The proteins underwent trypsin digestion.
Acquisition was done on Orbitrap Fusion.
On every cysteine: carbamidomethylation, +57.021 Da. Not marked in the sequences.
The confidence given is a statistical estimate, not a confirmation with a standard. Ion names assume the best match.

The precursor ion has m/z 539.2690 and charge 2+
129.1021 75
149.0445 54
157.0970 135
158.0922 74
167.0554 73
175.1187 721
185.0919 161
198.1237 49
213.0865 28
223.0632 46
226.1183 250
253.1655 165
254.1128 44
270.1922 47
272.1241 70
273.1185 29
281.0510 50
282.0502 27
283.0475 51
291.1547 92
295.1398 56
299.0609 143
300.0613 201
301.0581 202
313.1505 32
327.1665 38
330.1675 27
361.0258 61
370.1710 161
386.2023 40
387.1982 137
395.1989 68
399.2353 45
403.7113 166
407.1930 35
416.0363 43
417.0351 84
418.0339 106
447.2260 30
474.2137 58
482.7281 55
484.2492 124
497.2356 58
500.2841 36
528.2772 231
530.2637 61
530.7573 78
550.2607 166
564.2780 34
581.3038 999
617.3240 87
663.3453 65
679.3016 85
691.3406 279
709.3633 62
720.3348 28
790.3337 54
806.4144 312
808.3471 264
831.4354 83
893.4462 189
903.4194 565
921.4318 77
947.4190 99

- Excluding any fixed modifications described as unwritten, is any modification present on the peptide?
  None.

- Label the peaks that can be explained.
  m/z 157.0970: a2
m/z 158.0922: y1-NH3
m/z 175.1187: y1
m/z 185.0919: b2
m/z 198.1237: PQ-CO internal
m/z 213.0865: PD internal
m/z 226.1183: PQ internal
m/z 254.1128: b3-H2O
m/z 272.1241: b3
m/z 273.1185: y2-NH3
m/z 291.1547: y5^2
m/z 295.1398: SPQ-H2O internal
m/z 313.1505: SPQ internal
m/z 370.1710: y3-NH3
m/z 387.1982: y3
m/z 395.1989: y7-NH3^2
m/z 403.7113: y7^2
m/z 407.1930: PPPD internal
m/z 447.2260: y8^2
m/z 484.2492: y4
m/z 497.2356: b5
m/z 530.2637: prec-H2O^2
m/z 530.7573: prec-NH3^2
m/z 564.2780: y5-NH3
m/z 581.3038: y5
m/z 663.3453: a7
m/z 691.3406: b7
m/z 709.3633: y6
m/z 806.4144: y7
m/z 893.4462: y8
m/z 903.4194: b9

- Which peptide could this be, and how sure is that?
    SPSPQPPPDR (98%)